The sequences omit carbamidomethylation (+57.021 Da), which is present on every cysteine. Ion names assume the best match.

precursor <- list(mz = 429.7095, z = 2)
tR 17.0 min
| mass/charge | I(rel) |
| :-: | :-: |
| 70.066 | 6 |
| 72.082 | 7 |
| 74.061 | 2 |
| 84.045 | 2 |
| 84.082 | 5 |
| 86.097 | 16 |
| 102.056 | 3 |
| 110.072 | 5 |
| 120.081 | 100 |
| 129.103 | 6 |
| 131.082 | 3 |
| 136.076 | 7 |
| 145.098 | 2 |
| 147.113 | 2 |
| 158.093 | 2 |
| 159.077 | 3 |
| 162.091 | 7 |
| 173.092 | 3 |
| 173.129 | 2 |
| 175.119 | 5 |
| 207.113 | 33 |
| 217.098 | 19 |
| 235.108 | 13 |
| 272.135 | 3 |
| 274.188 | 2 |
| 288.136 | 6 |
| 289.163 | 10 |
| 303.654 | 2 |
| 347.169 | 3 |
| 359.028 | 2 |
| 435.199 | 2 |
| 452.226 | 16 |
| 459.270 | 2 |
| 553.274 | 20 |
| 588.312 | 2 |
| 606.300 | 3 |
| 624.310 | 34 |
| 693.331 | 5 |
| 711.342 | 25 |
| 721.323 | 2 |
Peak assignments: 74.061: immonium T, 120.081: immonium F, 131.082: internal-SA-CO, 136.076: immonium Y, 145.098: internal-AT-CO, 158.093: y1-NH3, 159.077: internal-SA, 173.092: internal-AT, 175.119: y1, 207.113: a2, 217.098: b2-H2O, 235.108: b2, 272.135: y3-NH3, 288.136: b3-H2O, 289.163: y3, 303.654: y6-H2O 2+, 347.169: y7-H2O 2+, 435.199: y4-NH3, 452.226: y4, 553.274: y5, 606.300: y6-H2O, 624.310: y6, 693.331: y7-H2O, 711.342: y7
Likeliest peptide: FSATYGGR
Reliability: 99%
Alternative assignments: nothing close
PTMs: none; Molecular formula: C38H55N11O12; Error: +1.5 ppm; Backbone bonds with an ion: 6 of 7; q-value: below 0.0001; Protein match: Killer protein of pyocin s3 (GPY51_13220, A0A6L9JLV3); Stretches of unproven order: none

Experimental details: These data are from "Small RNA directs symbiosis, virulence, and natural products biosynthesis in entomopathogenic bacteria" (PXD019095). The sample was prepared from Photorhabdus laumondii. Proteolysis: trypsin. MS/MS acquired on Q Exactive.